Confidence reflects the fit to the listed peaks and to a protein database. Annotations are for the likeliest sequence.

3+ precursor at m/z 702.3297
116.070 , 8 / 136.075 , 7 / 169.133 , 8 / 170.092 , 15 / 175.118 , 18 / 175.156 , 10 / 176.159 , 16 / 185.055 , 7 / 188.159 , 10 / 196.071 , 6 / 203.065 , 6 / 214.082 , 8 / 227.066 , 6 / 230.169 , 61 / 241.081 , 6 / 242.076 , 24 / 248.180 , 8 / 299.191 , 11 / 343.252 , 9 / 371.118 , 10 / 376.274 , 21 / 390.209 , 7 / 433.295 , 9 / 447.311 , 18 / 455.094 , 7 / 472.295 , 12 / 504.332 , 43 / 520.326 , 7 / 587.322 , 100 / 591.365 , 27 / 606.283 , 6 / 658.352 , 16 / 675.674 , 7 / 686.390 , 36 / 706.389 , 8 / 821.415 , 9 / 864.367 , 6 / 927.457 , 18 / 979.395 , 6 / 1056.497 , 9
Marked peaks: y1 at 175.12; y3 at 390.21; y5 at 606.28; y7 at 864.37; y8 at 979.40; Imm-Y at 136.08; whole tag at 230.17
Putative peptide: [TMT6plex]-SY[Phospho]LTPVRDEESESQR
Match probability: 35%
Lower-ranked matches: [TMT6plex]-SYLT[Phospho]PVRDEESESQR [30%]; [TMT6plex]-S[Phospho]YLTPVRDEESESQR [25%]
These differ only in where the modification sits.
Taxon: Homo sapiens
Neutral mass: 2103.967 Da

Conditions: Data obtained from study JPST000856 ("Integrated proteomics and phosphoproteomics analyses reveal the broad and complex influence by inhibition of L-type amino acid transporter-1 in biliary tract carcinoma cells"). Sample origin: Homo sapiens. Sample conditions: strain: KKU-100; material: biliary tract cancer cells; extract: IMAC phosphopeptide enrichment. Proteolysis was carried out with trypsin. Instrument: Q Exactive.